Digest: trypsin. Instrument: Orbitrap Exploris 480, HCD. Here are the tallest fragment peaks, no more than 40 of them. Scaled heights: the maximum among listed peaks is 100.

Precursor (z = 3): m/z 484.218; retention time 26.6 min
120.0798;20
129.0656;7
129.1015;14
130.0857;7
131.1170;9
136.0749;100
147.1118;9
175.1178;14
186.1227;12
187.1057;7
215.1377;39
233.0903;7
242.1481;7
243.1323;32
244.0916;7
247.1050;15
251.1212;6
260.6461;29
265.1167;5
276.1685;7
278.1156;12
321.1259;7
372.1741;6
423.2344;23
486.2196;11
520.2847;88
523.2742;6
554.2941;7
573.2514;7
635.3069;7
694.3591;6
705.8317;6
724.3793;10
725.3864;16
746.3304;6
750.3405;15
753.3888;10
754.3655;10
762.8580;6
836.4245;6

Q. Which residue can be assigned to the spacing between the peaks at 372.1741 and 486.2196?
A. With a residue mass of 114.0429, asparagine (N) matches the gap of 114.0455.

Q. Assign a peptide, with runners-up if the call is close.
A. IEENSQDDPFTR (almost certain)

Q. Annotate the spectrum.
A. 175.1178: y(1) +R, 276.1685: y(2) +T, 423.2344: y(3) +F, 520.2847: y(4) +P, 260.6461: y(4)^2+, 635.3069: y(5) +D, 750.3405: y(6) +D, 243.1323: b(2) +IE, 372.1741: b(3) +E, 486.2196: b(4) +N, 573.2514: b(5) +S, 215.1377: a(2), 244.0916: EN internal, 120.0798: F immonium